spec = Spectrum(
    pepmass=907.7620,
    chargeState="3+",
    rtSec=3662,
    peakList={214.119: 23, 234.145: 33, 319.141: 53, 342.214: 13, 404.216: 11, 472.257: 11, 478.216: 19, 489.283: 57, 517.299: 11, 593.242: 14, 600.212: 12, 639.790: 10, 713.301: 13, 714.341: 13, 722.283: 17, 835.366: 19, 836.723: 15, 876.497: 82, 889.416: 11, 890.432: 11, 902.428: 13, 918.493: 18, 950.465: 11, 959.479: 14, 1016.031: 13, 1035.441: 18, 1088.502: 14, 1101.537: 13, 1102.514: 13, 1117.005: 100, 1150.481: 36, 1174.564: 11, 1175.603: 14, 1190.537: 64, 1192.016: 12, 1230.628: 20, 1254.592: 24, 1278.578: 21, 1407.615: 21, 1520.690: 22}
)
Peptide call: NVKFPEEDEILEKDEALEDEDSK (almost certain)
Modified residues: none | Monoisotopic mass: 2720.2552 Da | Precursor mass error: +3.3 ppm | Bond coverage: 14 of 22 | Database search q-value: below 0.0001 | Source protein: Eukaryotic translation initiation factor 2 subunit 2 (Eif2s2, Q99L45) | Residues: 130-152 | Protein's organism: Mus musculus | Measured neutral mass: 2720.264 Da | Order not shown by the fragments: N1-V2, P5-E9, E15-A16, E20-D21, S22-K23
Ion assignments: y2 234.145, y4 478.216, y5 593.242, y6 722.283, y7 835.366, y9 1035.441, y10 1150.481, y11 1278.578, y11++ 639.790, y12 1407.615, y13 1520.690, y19++ 1117.005, y20++ 1190.537, y21++ 1254.592, y21+++ 836.723, b2 214.119, b3 342.214, b4 489.283, b9 1088.502, b4-NH3 472.257, int. PEEDE 600.212, int. PEEDEI 713.301

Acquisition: The specimen is from Mus musculus. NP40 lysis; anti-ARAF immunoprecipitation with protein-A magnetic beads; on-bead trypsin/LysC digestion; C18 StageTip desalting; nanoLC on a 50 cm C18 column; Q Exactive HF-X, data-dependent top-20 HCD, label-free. Sample details: strain: NRAS-mutated mouse melanoma cells; material: cultured melanoma cells; medium: HAM F-12 with 10% fetal bovine serum; extract: anti-ARAF immunoprecipitation, on-bead tryptic digest. Peptides were generated by digestion with trypsin. The instrument in this experiment was Q Exactive HF-X; ions were fragmented by HCD.